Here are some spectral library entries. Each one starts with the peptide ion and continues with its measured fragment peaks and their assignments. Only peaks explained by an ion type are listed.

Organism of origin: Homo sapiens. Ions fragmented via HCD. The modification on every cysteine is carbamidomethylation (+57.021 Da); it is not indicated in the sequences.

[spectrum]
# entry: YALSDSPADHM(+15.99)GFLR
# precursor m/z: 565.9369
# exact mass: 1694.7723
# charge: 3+
Mz = 120.082 | I = 3.8 | ion = Imm-F
Mz = 136.077 | I = 66.6 | ion = Imm-Y
Mz = 173.130 | I = 3.2 | ion = internal LS-CO
Mz = 175.121 | I = 9.2 | ion = y(1)
Mz = 201.125 | I = 6.3 | ion = internal LS
Mz = 203.068 | I = 2.9 | ion = internal SD
Mz = 207.115 | I = 100.0 | ion = a(2)
Mz = 235.110 | I = 80.1 | ion = b(2)
Mz = 271.180 | I = 1.8 | ion = y(2)-NH3
Mz = 288.206 | I = 78.2 | ion = y(2)
Mz = 290.099 | I = 2.2 | ion = internal SDS
Mz = 298.143 | I = 2.0 | ion = internal LSD-H2O
Mz = 316.154 | I = 1.8 | ion = internal LSD
Mz = 348.195 | I = 6.9 | ion = b(3)
Mz = 403.187 | I = 2.5 | ion = internal LSDS
Mz = 417.219 | I = 2.3 | ion = b(4)-H2O
Mz = 435.228 | I = 2.5 | ion = b(4)
Mz = 498.263 | I = 3.4 | ion = y(9)-CH4SO^2+
Mz = 530.261 | I = 10.6 | ion = y(9)^2+
Mz = 541.777 | I = 4.8 | ion = y(10)-CH4SO^2+
Mz = 573.777 | I = 19.4 | ion = y(10)^2+
Mz = 575.339 | I = 4.3 | ion = y(5)-CH4SO
Mz = 599.292 | I = 2.2 | ion = y(11)-CH4SO^2+
Mz = 622.287 | I = 1.9 | ion = y(11)-H2O^2+
Mz = 631.292 | I = 6.8 | ion = y(11)^2+
Mz = 639.335 | I = 5.6 | ion = y(5)
Mz = 642.808 | I = 5.5 | ion = y(12)-CH4SO^2+
Mz = 665.800 | I = 2.8 | ion = y(12)-H2O^2+
Mz = 674.808 | I = 19.0 | ion = y(12)^2+
Mz = 699.349 | I = 9.8 | ion = y(13)-CH4SO^2+
Mz = 712.396 | I = 5.4 | ion = y(6)-CH4SO
Mz = 722.344 | I = 4.8 | ion = y(13)-H2O^2+
Mz = 731.350 | I = 31.0 | ion = y(13)^2+
Mz = 766.869 | I = 6.0 | ion = y(14)^2+
Mz = 776.393 | I = 10.2 | ion = y(6)
Mz = 891.424 | I = 3.9 | ion = y(7)
Mz = 962.456 | I = 2.9 | ion = y(8)
Mz = 995.517 | I = 3.1 | ion = y(9)-CH4SO
Mz = 1059.515 | I = 8.0 | ion = y(9)
Conf.: 0.99

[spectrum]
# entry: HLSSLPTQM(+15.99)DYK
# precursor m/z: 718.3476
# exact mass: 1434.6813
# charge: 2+
Mz = 101.072 | I = 7.2 | ion = Imm-Q
Mz = 110.072 | I = 76.6 | ion = Imm-H
Mz = 129.103 | I = 35.5 | ion = y(1)-H2O
Mz = 130.087 | I = 7.6 | ion = y(1)-NH3
Mz = 136.076 | I = 14.4 | ion = Imm-Y
Mz = 147.113 | I = 16.8 | ion = y(1)
Mz = 173.129 | I = 12.4 | ion = internal LS-CO
Mz = 183.114 | I = 3.7 | ion = internal LS-H2O
Mz = 201.124 | I = 16.8 | ion = internal LS
Mz = 223.156 | I = 87.5 | ion = a(2)
Mz = 251.151 | I = 100.0 | ion = b(2)
Mz = 298.177 | I = 12.0 | ion = internal SLP
Mz = 310.177 | I = 22.4 | ion = y(2)
Mz = 338.183 | I = 11.0 | ion = b(3)
Mz = 425.213 | I = 7.5 | ion = b(4)
Mz = 510.303 | I = 9.3 | ion = a(5)
Mz = 520.288 | I = 12.3 | ion = b(5)-H2O
Mz = 538.304 | I = 15.8 | ion = b(5)
Mz = 572.239 | I = 7.4 | ion = y(4)
Mz = 589.231 | I = 11.7 | ion = internal PTQM(+15.99)D
Mz = 686.354 | I = 17.0 | ion = p-CH4SO^2+
Mz = 834.403 | I = 30.6 | ion = y(7)-CH4SO
Mz = 898.399 | I = 36.8 | ion = y(7)
Mz = 1034.516 | I = 9.1 | ion = y(9)-CH4SO
Mz = 1121.549 | I = 36.8 | ion = y(10)-CH4SO
Mz = 1126.523 | I = 7.7 | ion = b(10)
Mz = 1185.549 | I = 37.4 | ion = y(10)
Mz = 1234.632 | I = 7.7 | ion = y(11)-CH4SO
Mz = 1298.630 | I = 9.2 | ion = y(11)
Conf.: 0.99